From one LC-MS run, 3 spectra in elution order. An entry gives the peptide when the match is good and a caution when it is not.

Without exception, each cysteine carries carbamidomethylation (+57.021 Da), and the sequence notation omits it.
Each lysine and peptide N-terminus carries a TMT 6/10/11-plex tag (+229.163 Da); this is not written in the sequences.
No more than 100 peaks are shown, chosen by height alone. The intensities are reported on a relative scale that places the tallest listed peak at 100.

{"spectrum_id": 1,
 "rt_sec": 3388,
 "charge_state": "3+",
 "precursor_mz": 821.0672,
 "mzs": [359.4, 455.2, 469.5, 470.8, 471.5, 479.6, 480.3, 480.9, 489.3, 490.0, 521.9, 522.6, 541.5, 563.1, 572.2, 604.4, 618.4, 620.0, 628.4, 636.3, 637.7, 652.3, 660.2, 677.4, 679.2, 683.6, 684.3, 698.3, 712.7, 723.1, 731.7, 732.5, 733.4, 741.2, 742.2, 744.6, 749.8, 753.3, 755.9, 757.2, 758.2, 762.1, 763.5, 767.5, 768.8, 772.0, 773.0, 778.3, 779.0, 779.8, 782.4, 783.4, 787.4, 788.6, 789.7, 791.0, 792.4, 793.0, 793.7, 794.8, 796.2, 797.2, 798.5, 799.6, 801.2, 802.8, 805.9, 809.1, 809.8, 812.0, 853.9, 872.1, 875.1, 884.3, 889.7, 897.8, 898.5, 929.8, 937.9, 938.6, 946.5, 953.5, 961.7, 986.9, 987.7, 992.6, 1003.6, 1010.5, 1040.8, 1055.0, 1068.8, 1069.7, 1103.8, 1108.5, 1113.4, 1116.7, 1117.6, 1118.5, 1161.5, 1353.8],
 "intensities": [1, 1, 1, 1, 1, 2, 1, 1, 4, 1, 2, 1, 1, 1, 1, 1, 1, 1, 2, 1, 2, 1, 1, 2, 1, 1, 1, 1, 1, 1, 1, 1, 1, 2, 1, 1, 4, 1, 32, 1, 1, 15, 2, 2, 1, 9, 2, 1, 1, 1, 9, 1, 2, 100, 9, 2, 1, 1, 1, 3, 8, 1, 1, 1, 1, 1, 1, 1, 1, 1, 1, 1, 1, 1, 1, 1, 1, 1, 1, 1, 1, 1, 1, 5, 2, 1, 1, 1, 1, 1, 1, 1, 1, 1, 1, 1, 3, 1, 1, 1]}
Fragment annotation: 489.3 y_4, 677.4 y_11++, 986.9 b_13++, 788.6 precursor-H3PO4+++
Proposed peptide: EKPAGS[+79.9663]PIRSS[+79.9663]EDVSQR 60%; EKPAGS[+79.9663]PIRS[+79.9663]SEDVSQR 35%
Too few site-determining ions to place the modification firmly.

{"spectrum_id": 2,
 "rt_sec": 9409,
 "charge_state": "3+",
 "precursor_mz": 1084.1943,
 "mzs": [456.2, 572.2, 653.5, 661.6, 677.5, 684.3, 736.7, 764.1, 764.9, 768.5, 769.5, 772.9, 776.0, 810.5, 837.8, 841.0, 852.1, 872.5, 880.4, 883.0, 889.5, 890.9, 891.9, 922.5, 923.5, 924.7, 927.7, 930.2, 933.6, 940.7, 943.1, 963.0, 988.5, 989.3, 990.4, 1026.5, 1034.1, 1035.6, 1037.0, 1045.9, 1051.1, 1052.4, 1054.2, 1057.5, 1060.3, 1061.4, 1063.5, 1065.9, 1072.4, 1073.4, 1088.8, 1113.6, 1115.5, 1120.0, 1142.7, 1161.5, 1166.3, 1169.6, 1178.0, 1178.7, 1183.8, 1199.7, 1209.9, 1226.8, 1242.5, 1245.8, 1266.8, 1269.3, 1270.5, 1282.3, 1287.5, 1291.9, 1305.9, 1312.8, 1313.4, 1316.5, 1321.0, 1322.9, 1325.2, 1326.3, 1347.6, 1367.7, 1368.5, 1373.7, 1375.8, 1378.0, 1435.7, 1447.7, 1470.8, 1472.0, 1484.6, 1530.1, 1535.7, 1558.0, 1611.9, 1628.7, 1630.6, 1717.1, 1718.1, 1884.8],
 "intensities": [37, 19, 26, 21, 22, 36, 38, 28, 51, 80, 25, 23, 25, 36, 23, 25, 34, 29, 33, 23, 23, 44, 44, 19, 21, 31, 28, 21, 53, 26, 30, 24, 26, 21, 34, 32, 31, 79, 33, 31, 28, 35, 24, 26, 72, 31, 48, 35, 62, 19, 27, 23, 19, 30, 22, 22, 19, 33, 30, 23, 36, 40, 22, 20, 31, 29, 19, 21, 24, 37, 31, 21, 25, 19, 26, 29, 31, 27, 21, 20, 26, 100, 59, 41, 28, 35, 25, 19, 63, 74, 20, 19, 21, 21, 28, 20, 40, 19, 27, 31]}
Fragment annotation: 988.5 y_8, 1169.6 y_9, 1270.5 y_10, 1367.7 y_11, 684.3 y_11++, 1535.7 y_13, 890.9 y_16++, 940.7 y_17++, 1242.5 y_23++, 1347.6 y_25++, 456.2 b_2, 768.5 b_5, 922.5 b_7, 1142.7 b_9, 1470.8 b_12, 1628.7 b_14, 933.6 b_17-H2O++, 1375.8 b_25-H3PO4++, 769.5 b_5 isotope, 1368.5 y_11 isotope
Proposed peptide: LLTPNPGYGTQVGTSPAPTT[+79.9663]PTEEEDLR 70%; LLTPNPGYGTQVGTS[+79.9663]PAPTTPTEEEDLR 10%; LLTPNPGYGTQVGTSPAPT[+79.9663]TPTEEEDLR 10%
Too few site-determining ions to place the modification firmly.

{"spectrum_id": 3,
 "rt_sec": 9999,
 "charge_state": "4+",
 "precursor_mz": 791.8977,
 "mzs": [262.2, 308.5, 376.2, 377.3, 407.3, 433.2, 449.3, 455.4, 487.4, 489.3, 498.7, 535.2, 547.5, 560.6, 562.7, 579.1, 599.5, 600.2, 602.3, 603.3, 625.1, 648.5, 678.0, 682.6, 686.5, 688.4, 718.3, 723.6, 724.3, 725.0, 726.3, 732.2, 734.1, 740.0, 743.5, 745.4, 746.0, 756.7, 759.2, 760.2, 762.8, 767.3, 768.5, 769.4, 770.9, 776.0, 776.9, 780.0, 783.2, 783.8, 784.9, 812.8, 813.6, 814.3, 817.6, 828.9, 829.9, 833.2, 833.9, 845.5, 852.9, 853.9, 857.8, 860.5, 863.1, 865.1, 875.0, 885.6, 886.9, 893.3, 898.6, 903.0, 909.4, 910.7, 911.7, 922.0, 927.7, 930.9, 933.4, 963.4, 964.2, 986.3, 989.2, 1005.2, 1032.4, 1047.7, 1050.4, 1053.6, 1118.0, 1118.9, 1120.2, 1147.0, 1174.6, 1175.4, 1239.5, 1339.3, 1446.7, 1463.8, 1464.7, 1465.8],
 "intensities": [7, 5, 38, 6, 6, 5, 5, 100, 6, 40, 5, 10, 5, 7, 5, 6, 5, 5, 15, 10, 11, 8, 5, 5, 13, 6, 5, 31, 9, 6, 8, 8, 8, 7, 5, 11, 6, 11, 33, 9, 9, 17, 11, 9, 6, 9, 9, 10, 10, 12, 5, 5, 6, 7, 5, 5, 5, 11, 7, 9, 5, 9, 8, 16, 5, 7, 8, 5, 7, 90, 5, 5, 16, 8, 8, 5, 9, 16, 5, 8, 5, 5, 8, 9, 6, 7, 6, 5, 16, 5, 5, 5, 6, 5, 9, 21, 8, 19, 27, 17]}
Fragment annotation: 376.2 y_1, 489.3 y_2, 688.4 y_4, 817.6 y_5, 723.6 y_10++, 625.1 b_9++, 740.0 b_11++, 860.5 b_13++, 1118.0 b_17++, 1174.6 b_18++, 1005.2 b_16-H3PO4++, 1239.5 b_19++ or y_19-H2O++, 377.3 y_1 isotope
Proposed peptide: RVPSPVSS[+79.9663]EDDLQEEEQLEQAIK 45%; RVPSPVS[+79.9663]SEDDLQEEEQLEQAIK 30%; RVPS[+79.9663]PVSSEDDLQEEEQLEQAIK 20%
Too few site-determining ions to place the modification firmly.

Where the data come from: Source organism: Mus musculus. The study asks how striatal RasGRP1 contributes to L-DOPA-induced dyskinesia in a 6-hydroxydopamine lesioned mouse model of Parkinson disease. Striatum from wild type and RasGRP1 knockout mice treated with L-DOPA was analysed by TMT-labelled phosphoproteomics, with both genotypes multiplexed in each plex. Sample details: material: striatum; treatment: L-DOPA; extract: phosphopeptide enrichment (Fe-NTA). The proteins underwent trypsin digestion. Instrument: Orbitrap Fusion, CID. Fragment m/z values are accurate only to about 0.5.